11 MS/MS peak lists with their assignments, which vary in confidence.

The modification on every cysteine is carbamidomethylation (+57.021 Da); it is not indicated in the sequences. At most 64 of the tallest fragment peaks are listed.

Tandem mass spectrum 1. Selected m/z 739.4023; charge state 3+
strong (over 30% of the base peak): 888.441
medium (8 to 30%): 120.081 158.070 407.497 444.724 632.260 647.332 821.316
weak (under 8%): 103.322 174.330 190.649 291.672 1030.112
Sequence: NIKPLLSTFSQVPGSENEKK - 0.60
Ion assignments: [(120.08, "F immonium"), (444.72, "y8(2+)"), (647.33, "y5"), (888.44, "y8")]

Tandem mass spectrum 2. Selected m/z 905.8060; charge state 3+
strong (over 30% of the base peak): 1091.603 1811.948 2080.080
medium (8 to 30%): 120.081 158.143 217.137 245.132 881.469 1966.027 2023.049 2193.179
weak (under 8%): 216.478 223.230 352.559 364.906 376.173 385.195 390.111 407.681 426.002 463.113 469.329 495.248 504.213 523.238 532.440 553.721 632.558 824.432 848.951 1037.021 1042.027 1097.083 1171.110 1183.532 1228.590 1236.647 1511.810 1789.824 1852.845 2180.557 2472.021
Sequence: IMMFIGGPATQGPGMVVGDELKTPIR - 0.90
Elemental formula: C120H199N31O34S3; Matched intensity: 57%
Ion assignments: [(120.08, "F immonium"), (217.14, "a2"), (245.13, "b2"), (376.17, "b3"), (523.24, "b4"), (824.43, "y24(3+)"), (848.95, "y16(2+)"), (1097.08, "y22(2+)"), (1511.81, "y14"), (1966.03, "y19"), (2023.05, "y20"), (2080.08, "y21"), (2193.18, "y22")]

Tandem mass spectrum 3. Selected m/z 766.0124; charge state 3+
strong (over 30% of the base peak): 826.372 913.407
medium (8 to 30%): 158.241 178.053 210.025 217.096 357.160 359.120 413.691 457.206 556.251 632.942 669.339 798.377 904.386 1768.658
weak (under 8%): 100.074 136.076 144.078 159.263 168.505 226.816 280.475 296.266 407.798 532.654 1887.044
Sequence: CPVAQLEQDDQVSPSSTFCK - 0.90
Elemental formula: C95H150N26O36S2; Matched intensity: 56%
Ion assignments: [(357.16, "b3"), (359.12, "internal QDD"), (413.69, "y7(2+)"), (457.21, "y8(2+)"), (556.25, "b5"), (669.34, "b6"), (798.38, "b7"), (826.37, "y7"), (913.41, "y8")]

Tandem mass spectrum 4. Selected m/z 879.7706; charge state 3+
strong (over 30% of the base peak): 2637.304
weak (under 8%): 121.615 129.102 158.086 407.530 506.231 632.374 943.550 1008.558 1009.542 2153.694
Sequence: (+42.01)-SYGRPPPDVEGMTSLKVDNLTYR - 0.60
Ion assignments: [(506.23, "b4"), (1008.56, "y8"), (2637.30, "precursor")]

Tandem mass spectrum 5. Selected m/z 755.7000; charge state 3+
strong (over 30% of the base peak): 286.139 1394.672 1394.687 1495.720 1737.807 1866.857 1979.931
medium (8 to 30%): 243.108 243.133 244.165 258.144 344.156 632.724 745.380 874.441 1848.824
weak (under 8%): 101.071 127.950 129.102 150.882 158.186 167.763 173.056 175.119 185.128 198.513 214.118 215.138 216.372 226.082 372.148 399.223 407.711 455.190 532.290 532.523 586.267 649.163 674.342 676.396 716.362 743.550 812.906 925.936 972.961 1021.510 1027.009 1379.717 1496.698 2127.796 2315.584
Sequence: DGLLENQTPEFFQDVCKPK - 0.99
Elemental formula: C100H153N25O33S; Matched intensity: 73%
Ion assignments: [(101.07, "Q immonium"), (129.10, "y1-H2O"), (173.06, "b2"), (215.14, "internal LE-CO"), (243.11, "internal NQ"), (243.13, "internal LE"), (244.17, "y2"), (258.14, "a3"), (286.14, "b3"), (344.16, "internal NQT"), (372.15, "internal ENQ"), (399.22, "b4"), (532.29, "y4"), (874.44, "y7"), (1021.51, "y8"), (1394.67, "y11"), (1495.72, "y12"), (1737.81, "y14"), (1866.86, "y15"), (1979.93, "y16")]

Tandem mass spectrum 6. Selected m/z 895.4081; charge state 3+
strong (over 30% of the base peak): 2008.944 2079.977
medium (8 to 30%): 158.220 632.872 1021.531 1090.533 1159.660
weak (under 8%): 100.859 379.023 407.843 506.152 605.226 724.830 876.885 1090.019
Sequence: DDSGMVAPSNIFHQPMASGFVDFSK - 0.60
Ion assignments: [(506.15, "b5"), (605.23, "b6"), (1090.02, "y20(2+)"), (2008.94, "y18"), (2079.98, "y19")]

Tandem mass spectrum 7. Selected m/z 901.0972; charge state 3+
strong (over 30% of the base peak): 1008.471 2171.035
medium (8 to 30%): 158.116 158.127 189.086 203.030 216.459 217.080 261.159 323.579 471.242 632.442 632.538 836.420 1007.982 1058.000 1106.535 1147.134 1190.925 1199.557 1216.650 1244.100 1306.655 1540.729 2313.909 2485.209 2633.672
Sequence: SESGGLGVSMVEYVLSSSPGDSCLRK - 0.60
Ion assignments: [(189.09, "a2"), (217.08, "b2"), (1007.98, "y18(2+)"), (1106.54, "y10"), (1306.66, "y12"), (2171.04, "y20"), (2485.21, "y24")]

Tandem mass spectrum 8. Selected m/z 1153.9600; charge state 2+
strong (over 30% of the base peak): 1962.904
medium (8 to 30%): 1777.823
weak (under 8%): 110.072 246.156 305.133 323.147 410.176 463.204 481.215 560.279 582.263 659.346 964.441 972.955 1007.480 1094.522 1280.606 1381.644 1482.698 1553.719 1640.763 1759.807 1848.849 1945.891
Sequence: VREEGDEEGEGDEAEDEEQR - 0.60
Ion assignments: none

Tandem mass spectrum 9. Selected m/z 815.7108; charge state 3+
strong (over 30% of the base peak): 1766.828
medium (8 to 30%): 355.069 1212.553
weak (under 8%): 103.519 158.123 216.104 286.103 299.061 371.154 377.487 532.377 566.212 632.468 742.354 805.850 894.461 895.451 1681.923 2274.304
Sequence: DSTFDLPADSIAPFHICYYGR - 0.60
Ion assignments: [(286.10, "b3-H2O"), (371.15, "internal PADS"), (566.21, "b5"), (742.35, "y12(2+)"), (1212.55, "y9"), (1766.83, "y15")]

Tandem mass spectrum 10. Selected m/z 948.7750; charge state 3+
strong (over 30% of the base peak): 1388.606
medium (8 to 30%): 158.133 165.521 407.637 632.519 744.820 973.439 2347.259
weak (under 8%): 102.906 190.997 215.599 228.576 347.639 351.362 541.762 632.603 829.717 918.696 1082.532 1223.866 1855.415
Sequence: SPLDPDSGLLSCTLPNGFGGQSGPEGER - 0.60
Ion assignments: [(973.44, "y10"), (1082.53, "b11"), (1388.61, "y14")]

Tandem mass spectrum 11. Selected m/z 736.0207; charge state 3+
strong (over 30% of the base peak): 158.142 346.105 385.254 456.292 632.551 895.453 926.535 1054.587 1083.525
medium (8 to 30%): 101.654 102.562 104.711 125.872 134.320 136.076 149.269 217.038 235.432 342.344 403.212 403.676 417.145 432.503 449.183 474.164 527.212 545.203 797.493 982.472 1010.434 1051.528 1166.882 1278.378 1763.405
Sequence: HEQVENCLLTSPFEDIFK - 0.90
Elemental formula: C98H148N24O32S; Matched intensity: 14%
Ion assignments: [(449.18, "b7(2+)"), (895.45, "y7"), (982.47, "y8"), (1010.43, "b8"), (1083.53, "y9")]

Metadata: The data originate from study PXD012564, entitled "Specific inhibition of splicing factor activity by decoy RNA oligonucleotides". Taxonomy: Homo sapiens. Digestion protease: trypsin. MS instrument: Q Exactive. Charge deconvolution was applied to those fragments whose charge was readable.